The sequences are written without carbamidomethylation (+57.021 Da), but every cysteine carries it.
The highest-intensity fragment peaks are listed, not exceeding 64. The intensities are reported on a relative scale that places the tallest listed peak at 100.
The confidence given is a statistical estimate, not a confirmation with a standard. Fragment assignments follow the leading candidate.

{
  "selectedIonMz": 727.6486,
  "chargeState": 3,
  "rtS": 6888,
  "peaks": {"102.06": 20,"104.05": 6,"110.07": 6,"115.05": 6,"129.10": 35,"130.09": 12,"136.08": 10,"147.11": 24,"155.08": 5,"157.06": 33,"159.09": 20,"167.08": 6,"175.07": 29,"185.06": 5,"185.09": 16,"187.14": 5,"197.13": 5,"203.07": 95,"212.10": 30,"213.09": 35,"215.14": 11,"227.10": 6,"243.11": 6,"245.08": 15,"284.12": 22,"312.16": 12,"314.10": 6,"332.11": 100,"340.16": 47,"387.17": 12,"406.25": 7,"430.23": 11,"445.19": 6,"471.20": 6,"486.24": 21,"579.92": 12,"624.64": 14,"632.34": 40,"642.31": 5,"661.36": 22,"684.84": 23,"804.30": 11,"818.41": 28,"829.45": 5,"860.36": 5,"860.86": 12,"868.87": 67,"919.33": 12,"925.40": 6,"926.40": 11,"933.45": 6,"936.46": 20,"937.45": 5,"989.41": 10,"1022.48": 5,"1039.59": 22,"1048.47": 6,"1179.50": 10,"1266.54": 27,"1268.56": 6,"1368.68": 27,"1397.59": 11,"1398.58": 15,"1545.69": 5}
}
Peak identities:
y1: 147.11
y3: 406.25
y5: 632.34
y6: 818.41
y7: 933.45
y8: 1048.47
y9: 1179.50
y10: 1266.54
y11: 1397.59
y14^2: 868.87
y15^2: 925.40
b2: 203.07
b3: 332.11
b4: 445.19
y1-H2O: 129.10
y1-NH3: 130.09
y14-NH3^2: 860.36
b2-H2O: 185.06
b3-H2O: 314.10
a2: 175.07
int(PN): 212.10
int(PE): 227.10
int(NQ): 243.11
int(DE): 245.08
int(PNQ): 340.16
int(PNQM): 471.20
int(PEMK): 486.24
E immonium: 102.06
M immonium: 104.05
W immonium: 159.09
y11 isotope: 1398.58
Best hit: SDELPNQMSMDDWPEMKK [firm, 99%]
Mods: none
Formula: C91H141N23O33S3
Matched intensity: 63%
Precursor neutral mass: 2179.924 Da
Order not fixed by the main ion series: S1-D2, P5-Q7, P14-E15, M16-K17

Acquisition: Derived from Homo sapiens. The sample: method: Q Exactive, LC-MS/MS. The protein sample was treated with trypsin for digestion. Precursor fragmentation: HCD.